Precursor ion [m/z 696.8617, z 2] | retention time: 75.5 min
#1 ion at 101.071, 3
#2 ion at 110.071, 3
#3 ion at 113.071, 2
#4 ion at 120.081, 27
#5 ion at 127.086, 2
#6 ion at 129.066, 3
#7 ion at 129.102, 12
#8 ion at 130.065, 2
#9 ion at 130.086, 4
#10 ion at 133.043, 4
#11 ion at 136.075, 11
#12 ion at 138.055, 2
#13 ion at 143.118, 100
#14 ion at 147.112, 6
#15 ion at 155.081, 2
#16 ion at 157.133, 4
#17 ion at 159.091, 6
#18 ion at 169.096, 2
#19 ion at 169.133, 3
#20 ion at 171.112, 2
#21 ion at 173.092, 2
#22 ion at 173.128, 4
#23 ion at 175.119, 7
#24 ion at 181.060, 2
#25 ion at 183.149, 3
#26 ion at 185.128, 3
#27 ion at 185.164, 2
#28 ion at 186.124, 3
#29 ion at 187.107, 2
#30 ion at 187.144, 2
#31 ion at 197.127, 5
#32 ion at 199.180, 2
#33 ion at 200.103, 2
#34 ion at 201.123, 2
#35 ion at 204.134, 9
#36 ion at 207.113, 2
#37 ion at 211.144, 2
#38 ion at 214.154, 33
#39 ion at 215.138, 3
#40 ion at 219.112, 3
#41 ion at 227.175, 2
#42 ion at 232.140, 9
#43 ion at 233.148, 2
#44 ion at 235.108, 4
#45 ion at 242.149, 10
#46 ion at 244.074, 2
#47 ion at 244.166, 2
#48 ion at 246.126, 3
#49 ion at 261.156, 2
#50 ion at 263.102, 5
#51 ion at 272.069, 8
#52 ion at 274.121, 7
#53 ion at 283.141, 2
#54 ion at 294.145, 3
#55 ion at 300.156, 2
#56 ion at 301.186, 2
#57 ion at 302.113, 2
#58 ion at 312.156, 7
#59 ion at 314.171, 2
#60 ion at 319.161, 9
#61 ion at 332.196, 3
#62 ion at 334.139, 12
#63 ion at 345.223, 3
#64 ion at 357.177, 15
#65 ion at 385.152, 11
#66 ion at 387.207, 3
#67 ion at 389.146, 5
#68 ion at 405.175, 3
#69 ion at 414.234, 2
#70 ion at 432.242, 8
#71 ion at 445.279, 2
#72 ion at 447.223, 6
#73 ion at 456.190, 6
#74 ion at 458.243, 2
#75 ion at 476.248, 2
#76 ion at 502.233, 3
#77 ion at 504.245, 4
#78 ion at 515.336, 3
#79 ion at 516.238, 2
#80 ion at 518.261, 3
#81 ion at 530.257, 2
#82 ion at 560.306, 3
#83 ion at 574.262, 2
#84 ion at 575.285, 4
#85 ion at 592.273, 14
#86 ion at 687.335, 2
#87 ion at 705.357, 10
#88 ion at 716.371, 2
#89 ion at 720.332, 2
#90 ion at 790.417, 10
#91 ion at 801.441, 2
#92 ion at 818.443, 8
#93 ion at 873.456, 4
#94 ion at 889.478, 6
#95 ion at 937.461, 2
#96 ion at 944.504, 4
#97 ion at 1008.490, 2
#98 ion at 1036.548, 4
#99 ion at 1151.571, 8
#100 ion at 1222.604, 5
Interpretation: (cam)-LADFALLC(cam)LDGK
Assignment confidence: strong, 90%
Mods: carbamidomethylation on the N-terminus and carbamidomethylation on C8 | Chemical formula: C62H101N15O19S | Precursor mass error: -2.2 ppm | Bond coverage: 11 of 11 | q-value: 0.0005 | Source protein: Lactotransferrin (LTF, P02788) | Protein positions: 587-598 | Taxon: Homo sapiens | Observed mass: 1391.709 Da
Ion assignments: 143.118 = a1, 214.154 = a2, 120.081 = imm. F, 357.177 = b3, 592.273 = y5, 129.102 = y1-H2O, 334.139 = internal ADF, 242.149 = b2, 705.357 = y6, 204.134 = y2, 319.161 = y3, 1151.571 = y10, 818.443 = y7, 432.242 = y4, 274.121 = internal LC(cam), 889.478 = y8, 147.112 = y1, 447.223 = internal DFAL, 389.146 = internal C(cam)LD, 263.102 = internal DF, 1222.604 = y11, 504.245 = b4, 1036.548 = y9, 575.285 = b5, 235.108 = internal DF-CO, 133.043 = imm. C(cam), 157.133 = internal AL-CO, 130.086 = y1-NH3, 387.207 = internal LLC(cam), 246.126 = internal LC(cam)-CO, 185.128 = internal AL, 332.196 = internal FAL, 186.124 = y2-H2O, 502.233 = internal LC(cam)LD, 405.175 = internal ADFA, 219.112 = internal FA, 574.262 = y5-H2O, 476.248 = a4, 414.234 = y4-H2O, 801.441 = b7, 171.112 = b1, 445.279 = internal FALL, 458.243 = internal ALLC(cam), 187.107 = y2-NH3, 199.180 = internal LL-CO, 227.175 = internal LL

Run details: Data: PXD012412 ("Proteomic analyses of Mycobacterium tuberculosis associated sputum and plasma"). The study covers Mycobacterium tuberculosis and Homo sapiens. Sample conditions: extract: FASP tryptic digest. Digestion: trypsin. Instrument and fragmentation method: Q Exactive, HCD.